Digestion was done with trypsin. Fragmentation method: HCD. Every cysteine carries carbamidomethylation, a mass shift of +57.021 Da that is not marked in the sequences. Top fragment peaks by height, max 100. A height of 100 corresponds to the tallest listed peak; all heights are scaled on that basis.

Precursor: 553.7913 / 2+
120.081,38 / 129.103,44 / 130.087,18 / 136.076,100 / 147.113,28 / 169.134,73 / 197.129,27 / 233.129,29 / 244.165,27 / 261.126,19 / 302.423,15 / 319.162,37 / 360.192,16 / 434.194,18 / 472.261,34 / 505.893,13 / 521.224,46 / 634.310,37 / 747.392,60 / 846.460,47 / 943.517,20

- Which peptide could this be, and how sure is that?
  * YPVLLSN[Deamidated]GDK - 99%

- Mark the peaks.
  [(129.103, "y1-H2O"), (130.087, "y1-NH3"), (136.076, "immonium Y"), (147.113, "y1"), (169.134, "internal PV-CO"), (197.129, "internal PV"), (233.129, "a2"), (261.126, "b2"), (319.162, "y3"), (360.192, "b3"), (434.194, "y4"), (472.261, "y9 2+"), (521.224, "y5"), (634.310, "y6"), (747.392, "y7"), (846.460, "y8"), (943.517, "y9")]

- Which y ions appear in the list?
  y1, y3, y4, y5, y6, y7, y8 and y9.

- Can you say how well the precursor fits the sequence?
  The calculated m/z is 553.7900, so the error is +2.3 ppm.

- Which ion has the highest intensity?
  The identity of the m/z 136.076 peak is immonium Y: the immonium ion of tyrosine.

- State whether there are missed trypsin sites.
  There are none.